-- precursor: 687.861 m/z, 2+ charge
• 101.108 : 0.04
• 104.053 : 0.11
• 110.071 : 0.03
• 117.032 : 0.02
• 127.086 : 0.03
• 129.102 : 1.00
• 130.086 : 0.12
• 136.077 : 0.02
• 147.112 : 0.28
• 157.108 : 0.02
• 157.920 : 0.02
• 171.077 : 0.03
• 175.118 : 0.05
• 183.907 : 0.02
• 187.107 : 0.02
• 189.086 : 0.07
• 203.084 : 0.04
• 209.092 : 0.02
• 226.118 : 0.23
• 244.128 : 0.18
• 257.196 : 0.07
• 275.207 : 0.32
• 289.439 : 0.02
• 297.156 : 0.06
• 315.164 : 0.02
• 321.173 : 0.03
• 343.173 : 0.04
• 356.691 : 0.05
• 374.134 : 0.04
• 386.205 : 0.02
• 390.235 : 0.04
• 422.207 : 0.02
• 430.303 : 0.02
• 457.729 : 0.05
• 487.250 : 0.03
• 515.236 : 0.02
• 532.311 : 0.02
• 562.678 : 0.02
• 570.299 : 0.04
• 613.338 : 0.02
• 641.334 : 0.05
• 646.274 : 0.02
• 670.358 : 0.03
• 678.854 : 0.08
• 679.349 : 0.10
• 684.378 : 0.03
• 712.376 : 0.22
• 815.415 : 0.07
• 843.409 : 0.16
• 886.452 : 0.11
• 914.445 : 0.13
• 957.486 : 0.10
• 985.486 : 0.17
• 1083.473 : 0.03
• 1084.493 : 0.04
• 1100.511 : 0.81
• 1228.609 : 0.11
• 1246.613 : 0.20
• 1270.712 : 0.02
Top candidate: RGEVQAAMAADKK
Reliability: 99%
Modifications: none | Residues whose order the peaks leave open: R1-E3, V4-Q5
Labelled peaks: 147.112 is y1 +K, 275.207 is y2 +K, 390.235 is y3 +D, 532.311 is y5 +AA, 343.173 is b3 +RGE, 570.299 is b5 +VQ, 641.334 is b6 +A, 321.173 is b6++, 712.376 is b7 +A, 356.691 is b7++, 843.409 is b8 +M, 422.207 is b8++, 914.445 is b9 +A, 457.729 is b9++, 985.486 is b10 +A, 1100.511 is b11 +D, 1228.609 is b12 +K, 129.102 is y1-H2O, 130.086 is y1-NH3, 257.196 is y2-H2O, 1083.473 is b11-NH3, 613.338 is a6, 684.378 is a7, 815.415 is a8, 886.452 is a9, 957.486 is a10, 678.854 is parent-H2O++, 679.349 is parent-NH3++, 203.084 is int AM, 244.128 is int DK, 315.164 is int ADK, 386.205 is int AADK, 101.108 is Imm-K, 104.053 is Imm-M

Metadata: Proteolysis was carried out with trypsin. The instrument was Q Exactive. These are deconvoluted peaks, so an ion of higher charge, the precursor included, can appear at its 1+ m/z.